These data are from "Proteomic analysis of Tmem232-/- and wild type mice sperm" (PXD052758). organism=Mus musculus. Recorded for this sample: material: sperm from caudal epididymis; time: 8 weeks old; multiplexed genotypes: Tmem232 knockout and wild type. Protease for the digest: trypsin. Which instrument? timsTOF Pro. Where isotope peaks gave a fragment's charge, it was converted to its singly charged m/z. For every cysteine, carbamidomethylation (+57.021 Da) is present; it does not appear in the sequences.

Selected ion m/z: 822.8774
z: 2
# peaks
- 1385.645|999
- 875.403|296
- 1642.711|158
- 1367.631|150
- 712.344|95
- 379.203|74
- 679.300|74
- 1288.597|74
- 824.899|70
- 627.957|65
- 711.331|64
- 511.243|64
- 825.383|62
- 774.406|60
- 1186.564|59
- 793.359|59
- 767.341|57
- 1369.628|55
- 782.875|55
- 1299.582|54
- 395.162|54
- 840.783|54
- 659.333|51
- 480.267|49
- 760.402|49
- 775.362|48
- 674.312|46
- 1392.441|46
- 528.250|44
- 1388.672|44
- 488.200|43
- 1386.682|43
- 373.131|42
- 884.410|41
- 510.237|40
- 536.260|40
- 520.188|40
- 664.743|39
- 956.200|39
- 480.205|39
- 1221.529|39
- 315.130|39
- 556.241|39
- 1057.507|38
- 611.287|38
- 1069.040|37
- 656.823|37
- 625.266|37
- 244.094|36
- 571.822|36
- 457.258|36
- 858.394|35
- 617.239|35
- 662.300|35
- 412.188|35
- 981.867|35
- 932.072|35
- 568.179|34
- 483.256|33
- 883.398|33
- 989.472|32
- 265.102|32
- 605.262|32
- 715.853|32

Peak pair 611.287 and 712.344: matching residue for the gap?
Gap: 101.057 | Match: threonine (T) | Residue mass: 101.048

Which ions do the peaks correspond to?
ion	m/z
y12	1385.645
y7	875.403
y12-H2O	1367.631
y6	712.344
y3	379.203
y11	1288.597
internal PNEAVY	674.312
y4	510.237
internal NEA	315.130
y5	611.287
internal NE	244.094

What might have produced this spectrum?
MQPNEAVYTTMMTK - 99%